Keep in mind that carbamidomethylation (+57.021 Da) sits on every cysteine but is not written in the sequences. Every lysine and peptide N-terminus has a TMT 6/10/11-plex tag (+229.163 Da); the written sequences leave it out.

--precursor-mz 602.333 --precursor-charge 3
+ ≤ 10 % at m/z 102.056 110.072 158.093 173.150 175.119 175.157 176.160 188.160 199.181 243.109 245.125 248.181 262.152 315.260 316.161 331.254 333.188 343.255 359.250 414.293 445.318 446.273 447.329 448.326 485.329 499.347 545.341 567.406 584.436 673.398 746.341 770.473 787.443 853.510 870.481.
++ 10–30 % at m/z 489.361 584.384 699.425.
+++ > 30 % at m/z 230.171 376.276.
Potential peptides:
* LAAVDATM[+15.9949]NQVLASR, confident
Modified residues: oxidation on M8; Calculated mass: 1803.9716 Da; Taxon: Mus musculus
Peak annotations: y1-NH3 = 158.093, y1 = 175.119, intact tag = 230.171, y2-NH3 = 245.125, y2 = 262.152, a1 = 315.260, y3-NH3 = 316.161, y3 = 333.188, b1 = 343.255, b2 = 414.293, y4 = 446.273, b3 = 485.329, y5 = 545.341, y6 = 673.398, b5 = 699.425, y7 = 787.443, y8-CH4SO = 870.481

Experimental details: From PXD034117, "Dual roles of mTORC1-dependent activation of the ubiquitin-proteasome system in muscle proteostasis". The origin of the sample is Mus musculus. Sample conditions: material: skeletal muscle. Protease for the digest: trypsin. The spectra were recorded on Q Exactive HF.